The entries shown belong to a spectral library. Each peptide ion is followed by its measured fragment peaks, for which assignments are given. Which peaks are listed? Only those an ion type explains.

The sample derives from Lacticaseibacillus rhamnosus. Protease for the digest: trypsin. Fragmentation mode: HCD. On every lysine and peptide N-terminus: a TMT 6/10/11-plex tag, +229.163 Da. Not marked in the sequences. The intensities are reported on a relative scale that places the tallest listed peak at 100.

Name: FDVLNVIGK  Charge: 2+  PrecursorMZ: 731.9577
230.171 ... 69 (cleaved tag)
349.244 ... 14 (a1)
376.277 ... 21 (y1)
377.239 ... 16 (b1)
433.298 ... 76 (y2)
492.266 ... 100 (b2)
546.382 ... 68 (y3)
591.336 ... 41 (b3)
645.452 ... 22 (y4)
704.420 ... 33 (b4)
723.443 ... 34 (precursor-NH3²⁺)
759.493 ... 36 (y5)
790.470 ... 7 (a5)
818.463 ... 53 (b5)
872.575 ... 28 (y6)
889.538 ... 9 (a6)
917.532 ... 51 (b6)
971.647 ... 36 (y7)
1030.611 ... 36 (b7)
1086.676 ... 21 (y8)
Confidence in the match: 99%

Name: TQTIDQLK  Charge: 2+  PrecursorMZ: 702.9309
230.170 ... 100 (cleaved tag)
303.222 ... 11 (a1)
331.217 ... 21 (b1)
376.276 ... 41 (y1)
459.277 ... 25 (b2)
489.360 ... 22 (y2)
560.322 ... 13 (b3)
617.416 ... 48 (y3)
673.410 ... 16 (b4)
693.920 ... 32 (precursor-H2O²⁺)
694.413 ... 32 (precursor-NH3²⁺)
732.446 ... 16 (y4)
788.435 ... 59 (b5)
845.529 ... 12 (y5)
916.494 ... 24 (b6)
946.580 ... 21 (y6)
1029.581 ... 22 (b7)
Confidence in the match: 99%